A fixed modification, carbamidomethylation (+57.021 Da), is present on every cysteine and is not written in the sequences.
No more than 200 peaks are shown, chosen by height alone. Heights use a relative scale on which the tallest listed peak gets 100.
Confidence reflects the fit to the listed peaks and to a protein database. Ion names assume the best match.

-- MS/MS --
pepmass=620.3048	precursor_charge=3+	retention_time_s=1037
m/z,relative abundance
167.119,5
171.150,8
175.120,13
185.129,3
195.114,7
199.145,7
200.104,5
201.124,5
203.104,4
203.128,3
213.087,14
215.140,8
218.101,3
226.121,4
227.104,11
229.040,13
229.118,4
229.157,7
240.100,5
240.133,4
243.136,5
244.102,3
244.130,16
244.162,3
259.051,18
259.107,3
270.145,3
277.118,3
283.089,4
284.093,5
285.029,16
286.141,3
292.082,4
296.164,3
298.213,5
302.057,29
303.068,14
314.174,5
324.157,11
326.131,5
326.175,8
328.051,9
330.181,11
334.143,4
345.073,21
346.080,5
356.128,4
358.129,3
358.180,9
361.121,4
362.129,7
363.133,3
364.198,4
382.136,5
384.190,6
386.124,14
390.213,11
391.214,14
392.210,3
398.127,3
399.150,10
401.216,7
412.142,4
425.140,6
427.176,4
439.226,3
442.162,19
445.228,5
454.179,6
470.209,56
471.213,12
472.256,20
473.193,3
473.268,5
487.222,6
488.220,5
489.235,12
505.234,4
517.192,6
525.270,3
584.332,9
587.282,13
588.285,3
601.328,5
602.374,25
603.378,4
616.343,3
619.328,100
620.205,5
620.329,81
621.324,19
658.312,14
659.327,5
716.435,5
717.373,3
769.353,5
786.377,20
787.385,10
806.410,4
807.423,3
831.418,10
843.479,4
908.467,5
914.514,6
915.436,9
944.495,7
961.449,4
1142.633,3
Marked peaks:
* 175.120 = y1
* 401.216 = y3
* 472.256 = y4
* 587.282 = y5
* 658.312 = y6
* 786.377 = y7
* 915.436 = y8
* 199.145 = b2
* 298.213 = b3
* 717.373 = b7
* 831.418 = b8
* 944.495 = b9
* 384.190 = y3-NH3
* 769.353 = y7-NH3
* 171.150 = a2
* 588.285 = y5 isotope
* 787.385 = y7 isotope
Sequence: VVVM(+15.99)SQGNIEQADAPER
Confidence in the match: secure, 99%
Not ruled out: nothing close
Chemical formula: C76H127N23O29S; Theoretical neutral mass: 1857.8891 Da; Mass error: +1.9 ppm; Explained intensity: 16%; Cleavages seen: 11 of 16; Precursor neutral mass: 1857.893 Da

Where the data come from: Protein digestion was performed with trypsin. Fragment spectra were generated by HCD and measured on Orbitrap Exploris 240.